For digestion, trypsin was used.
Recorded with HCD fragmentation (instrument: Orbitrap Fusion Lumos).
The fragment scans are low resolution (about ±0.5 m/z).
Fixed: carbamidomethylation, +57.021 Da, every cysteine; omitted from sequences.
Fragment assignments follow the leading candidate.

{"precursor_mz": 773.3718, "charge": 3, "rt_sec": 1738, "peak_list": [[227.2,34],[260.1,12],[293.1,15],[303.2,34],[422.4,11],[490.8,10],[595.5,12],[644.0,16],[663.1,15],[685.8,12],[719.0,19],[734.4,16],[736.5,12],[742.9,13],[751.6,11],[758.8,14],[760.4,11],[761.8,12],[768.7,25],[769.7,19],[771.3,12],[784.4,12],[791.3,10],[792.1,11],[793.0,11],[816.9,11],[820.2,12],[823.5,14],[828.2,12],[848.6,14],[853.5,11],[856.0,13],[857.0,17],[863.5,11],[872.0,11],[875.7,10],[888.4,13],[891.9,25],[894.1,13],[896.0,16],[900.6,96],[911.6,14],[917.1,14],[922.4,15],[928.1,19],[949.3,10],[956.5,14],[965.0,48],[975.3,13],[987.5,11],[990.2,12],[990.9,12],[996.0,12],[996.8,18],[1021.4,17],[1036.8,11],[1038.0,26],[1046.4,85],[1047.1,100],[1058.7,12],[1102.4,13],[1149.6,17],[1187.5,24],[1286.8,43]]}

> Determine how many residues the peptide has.
19 residues.

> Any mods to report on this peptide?
No reportable modification.

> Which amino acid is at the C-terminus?
Arginine (R)

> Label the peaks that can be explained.
b2 227.2; y2 303.2; y10++ 644.0; b6 734.4; y6 791.3; y13++ 793.0; y14++ 857.0; y15++ 900.6; y7 922.4; y16++ 965.0; y8 1021.4; y17++ 1046.4; y9 1149.6

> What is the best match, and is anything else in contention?
LIYESQNAIHQVMQNMDQR
Estimated probability: 99%
Could also be: none close

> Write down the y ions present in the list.
y2, y6, y7, y8, y9, y10, y13, y14, y15, y16 and y17.

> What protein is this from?
ERGIC-53-like protein (ile-1, G5EDE8), residues 319 to 337.

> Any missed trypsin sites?
There are none.